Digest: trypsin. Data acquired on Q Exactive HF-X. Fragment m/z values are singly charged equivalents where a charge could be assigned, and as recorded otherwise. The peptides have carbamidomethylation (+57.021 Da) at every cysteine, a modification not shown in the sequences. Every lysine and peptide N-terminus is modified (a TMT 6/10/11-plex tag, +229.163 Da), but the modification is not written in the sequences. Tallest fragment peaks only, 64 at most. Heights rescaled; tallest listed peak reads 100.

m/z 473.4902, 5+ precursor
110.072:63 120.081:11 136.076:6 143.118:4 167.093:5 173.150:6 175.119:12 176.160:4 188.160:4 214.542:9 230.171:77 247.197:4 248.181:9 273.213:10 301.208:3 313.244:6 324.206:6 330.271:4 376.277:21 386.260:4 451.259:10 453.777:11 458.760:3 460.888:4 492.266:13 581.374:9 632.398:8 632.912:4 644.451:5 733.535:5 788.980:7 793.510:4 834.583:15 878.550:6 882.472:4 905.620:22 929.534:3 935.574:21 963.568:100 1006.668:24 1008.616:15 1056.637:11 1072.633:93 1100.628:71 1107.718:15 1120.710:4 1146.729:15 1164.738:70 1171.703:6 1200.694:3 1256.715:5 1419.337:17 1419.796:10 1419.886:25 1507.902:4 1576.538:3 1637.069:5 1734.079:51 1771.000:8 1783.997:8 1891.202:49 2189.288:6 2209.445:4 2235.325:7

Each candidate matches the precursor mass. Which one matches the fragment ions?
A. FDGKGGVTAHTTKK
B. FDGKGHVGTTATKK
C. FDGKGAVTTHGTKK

B, peptide FDGKGHVGTTATKK.

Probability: 99%
Explained peaks: 376.277: y1 | 733.535: y2 | 834.583: y3 | 905.620: y4 | 1006.668: y5 | 1107.718: y6 | 1164.738: y7 | 492.266: b2 | 453.777: b4++ | 963.568: b5 | 1100.628: b6 | 1256.715: b8 | 1146.729: y7-H2O | 935.574: a5 | 1072.633: a6 | 110.072: Imm-H | 120.081: Imm-F | 230.171: whole tag